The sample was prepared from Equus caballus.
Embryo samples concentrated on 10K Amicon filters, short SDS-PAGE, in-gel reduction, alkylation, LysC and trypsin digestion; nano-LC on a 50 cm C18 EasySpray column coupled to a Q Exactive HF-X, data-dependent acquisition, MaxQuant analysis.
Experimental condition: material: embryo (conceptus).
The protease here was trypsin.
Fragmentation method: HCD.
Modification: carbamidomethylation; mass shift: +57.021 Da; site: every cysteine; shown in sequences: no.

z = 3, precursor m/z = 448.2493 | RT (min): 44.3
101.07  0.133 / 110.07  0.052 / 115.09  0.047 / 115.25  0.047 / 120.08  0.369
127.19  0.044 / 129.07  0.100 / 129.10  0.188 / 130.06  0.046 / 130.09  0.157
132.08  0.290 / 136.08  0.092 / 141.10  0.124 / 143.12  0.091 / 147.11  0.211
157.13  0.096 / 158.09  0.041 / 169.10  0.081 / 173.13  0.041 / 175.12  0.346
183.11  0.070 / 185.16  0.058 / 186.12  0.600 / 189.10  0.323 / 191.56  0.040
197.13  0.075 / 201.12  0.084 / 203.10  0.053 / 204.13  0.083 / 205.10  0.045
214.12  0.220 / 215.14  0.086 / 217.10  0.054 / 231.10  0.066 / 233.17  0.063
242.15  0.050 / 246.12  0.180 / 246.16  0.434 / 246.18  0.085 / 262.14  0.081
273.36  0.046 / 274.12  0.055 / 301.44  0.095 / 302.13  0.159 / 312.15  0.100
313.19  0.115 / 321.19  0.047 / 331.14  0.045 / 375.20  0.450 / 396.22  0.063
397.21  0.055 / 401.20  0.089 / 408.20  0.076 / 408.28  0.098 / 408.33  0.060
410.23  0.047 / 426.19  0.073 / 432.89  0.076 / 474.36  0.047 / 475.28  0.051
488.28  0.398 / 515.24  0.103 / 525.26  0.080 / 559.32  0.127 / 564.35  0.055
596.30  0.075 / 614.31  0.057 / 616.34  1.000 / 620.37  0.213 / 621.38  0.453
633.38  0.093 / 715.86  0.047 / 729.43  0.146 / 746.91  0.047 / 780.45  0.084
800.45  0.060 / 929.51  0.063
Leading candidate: NVVTEALGALEAR
Posterior probability: 0.99
Modifications: none
Error: +0.6 ppm
Bond coverage: 11 of 12
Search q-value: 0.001
From protein: Receptor expression-enhancing protein 6 (A0A3Q2HUQ2)
Residues: 16-28
Taxon: Equus caballus
Residues the ladder does not order: E5-A6
Peaks accounted for: 101.07 [internal GA-CO], 129.07 [internal GA], 158.09 [y1-NH3+], 173.13 [internal VT-CO], 175.12 [y1+], 183.11 [internal VT-H2O], 186.12 [a2+], 201.12 [internal VT], 203.10 [internal TE-CO], 214.12 [b2+], 231.10 [internal TE], 242.15 [internal ALG], 246.16 [y2+], 302.13 [internal TEA], 313.19 [b3+], 375.20 [y3+], 396.22 [b4-H2O+], 397.21 [b4-NH3+], 401.20 [internal VTEA], 410.23 [y12+++], 488.28 [y4+], 525.26 [b5-H2O+], 559.32 [y5+], 596.30 [b6-H2O+], 614.31 [b6+], 616.34 [y6+], 729.43 [y7+], 929.51 [y9+]